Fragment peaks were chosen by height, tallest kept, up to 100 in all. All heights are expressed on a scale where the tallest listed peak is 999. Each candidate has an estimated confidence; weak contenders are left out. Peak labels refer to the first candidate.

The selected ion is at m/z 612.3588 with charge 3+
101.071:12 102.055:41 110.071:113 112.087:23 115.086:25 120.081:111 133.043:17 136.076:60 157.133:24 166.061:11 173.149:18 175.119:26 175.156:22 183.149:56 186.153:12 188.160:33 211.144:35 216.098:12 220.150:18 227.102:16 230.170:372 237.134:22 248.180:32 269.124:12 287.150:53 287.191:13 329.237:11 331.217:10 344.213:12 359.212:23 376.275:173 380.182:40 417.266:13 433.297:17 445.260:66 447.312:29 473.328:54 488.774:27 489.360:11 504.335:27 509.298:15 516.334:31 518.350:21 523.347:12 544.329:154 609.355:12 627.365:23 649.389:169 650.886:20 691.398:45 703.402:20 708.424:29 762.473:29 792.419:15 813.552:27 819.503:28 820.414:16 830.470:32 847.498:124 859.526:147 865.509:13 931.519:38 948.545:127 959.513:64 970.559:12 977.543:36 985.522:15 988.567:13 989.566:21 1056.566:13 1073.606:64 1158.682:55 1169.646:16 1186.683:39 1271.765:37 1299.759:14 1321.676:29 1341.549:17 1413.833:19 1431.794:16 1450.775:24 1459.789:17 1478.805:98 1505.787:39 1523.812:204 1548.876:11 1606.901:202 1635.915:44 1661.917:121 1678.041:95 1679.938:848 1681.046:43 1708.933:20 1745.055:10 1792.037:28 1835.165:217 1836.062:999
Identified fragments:
m/z 376.275: y1+
m/z 649.389: y3+
m/z 762.473: y4+
m/z 859.526: y5+
m/z 988.567: y6+
m/z 1548.876: y11+
m/z 287.191: b1+
m/z 344.213: b2+
m/z 445.260: b3+
m/z 544.329: b4+
m/z 691.398: b5+
m/z 847.498: b6+
m/z 488.774: b7++
m/z 1186.683: b9+
m/z 1299.759: b10+
m/z 1459.789: b11+
m/z 970.559: y6-H2O+
m/z 830.470: b6-NH3+
m/z 959.513: b7-NH3+
m/z 1056.566: b8-NH3+
m/z 1169.646: b9-NH3+
m/z 417.266: a3+
m/z 516.334: a4+
m/z 819.503: a6+
m/z 1158.682: a9+
m/z 1271.765: a10+
m/z 1431.794: a11+
m/z 102.055: E immonium
m/z 112.087: R-NH3 immonium
m/z 120.081: F immonium
m/z 133.043: C(cam) immonium
m/z 230.170: tag ion
Candidate: [TMT6plex]-GGTVFREPIIC[Carbamidomethyl]K[TMT6plex] (firm, 99%)
Mods: a TMT 6/10/11-plex tag on the N-terminus, carbamidomethylation on C11 and a TMT 6/10/11-plex tag on K12
Chemical formula: C77[13C]8H141N19[15N]2O21S
Calculated monoisotopic mass: 1834.0541 Da
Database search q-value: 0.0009
Specificity: one end was not made by the enzyme
Order not shown by the fragments: none

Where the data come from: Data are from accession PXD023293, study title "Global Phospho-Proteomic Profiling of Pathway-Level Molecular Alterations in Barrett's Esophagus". The sample under study is from Homo sapiens. Pilot study mapping proteome and phosphoproteome changes in Barrett's esophagus lesions versus paired adjacent normal squamous tissue and biopsies from non-Barrett's patients. Two cohorts of ten biopsies each (discovery, deeply fractionated; validation, shallow) were TMT-multiplexed, with phosphopeptide enrichment. Recorded for this sample: material: esophageal biopsy; multiplexed: Barrett's esophagus, paired adjacent normal and non-Barrett's control biopsies. The peptides come from proteins digested with trypsin. Spectra were acquired on Q Exactive HF-X. Peaks come from MaxQuant's processed lists, in which most multiply charged fragments are given as 1+.